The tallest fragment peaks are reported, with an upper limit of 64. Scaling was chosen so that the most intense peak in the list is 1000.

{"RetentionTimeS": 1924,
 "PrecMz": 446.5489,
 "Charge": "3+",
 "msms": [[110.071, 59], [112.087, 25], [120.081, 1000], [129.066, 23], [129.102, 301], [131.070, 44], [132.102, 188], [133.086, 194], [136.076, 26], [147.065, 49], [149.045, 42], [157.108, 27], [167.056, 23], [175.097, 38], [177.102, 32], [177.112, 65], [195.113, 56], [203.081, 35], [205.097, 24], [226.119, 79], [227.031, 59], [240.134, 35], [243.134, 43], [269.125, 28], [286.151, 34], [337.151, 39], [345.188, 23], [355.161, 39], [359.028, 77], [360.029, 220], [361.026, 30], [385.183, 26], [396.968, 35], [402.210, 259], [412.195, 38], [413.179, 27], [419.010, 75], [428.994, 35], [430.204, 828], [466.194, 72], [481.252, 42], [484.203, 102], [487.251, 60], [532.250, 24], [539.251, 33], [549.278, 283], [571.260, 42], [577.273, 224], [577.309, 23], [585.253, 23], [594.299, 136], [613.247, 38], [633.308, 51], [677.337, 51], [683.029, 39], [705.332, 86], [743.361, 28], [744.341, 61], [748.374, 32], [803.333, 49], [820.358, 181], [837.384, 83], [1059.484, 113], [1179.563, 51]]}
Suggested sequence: RESGFQDKEEL
Match probability: 99%
Alternatives: nothing close
Modified residues: none; Theoretical neutral mass: 1336.6259 Da; Intensity explained: 60%; Cleavages seen: 7 of 10; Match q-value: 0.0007; Observed mass: 1336.625 Da; Stretches of unproven order: R1-E2, S3-G4, K8-E9
Ions assigned:
immonium F: 120.081
b4: 430.204
a5: 549.278
a4: 402.210
b5: 577.273
y1: 132.102
b7: 820.358
b9-H2O: 1059.484
b6: 705.332
y6-NH3: 744.341
y5: 633.308
a6: 677.337
b7-NH3: 803.333
y2-H2O: 243.134
b4-H2O: 412.195
b2: 286.151
b9^2: 539.251
GF-CO internal: 177.102
b2-NH3: 269.125
y6-H2O: 743.361
b4-NH3: 413.179
immonium R-NH3: 112.087
GF internal: 205.097
a3: 345.188

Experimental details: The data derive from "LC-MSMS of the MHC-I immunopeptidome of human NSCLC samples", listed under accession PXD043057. The sample was prepared from Homo sapiens. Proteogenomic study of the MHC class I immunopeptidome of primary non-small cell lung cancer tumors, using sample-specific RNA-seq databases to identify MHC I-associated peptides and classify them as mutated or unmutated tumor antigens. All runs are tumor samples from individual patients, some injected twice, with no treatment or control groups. Experimental condition: material: lung tumor tissue; clinical group: non-small cell lung carcinoma; extract: MHC class I immunoprecipitation (W6/32), eluted peptides. The experiment did not involve protease digestion of the sample. Run on orbitrap.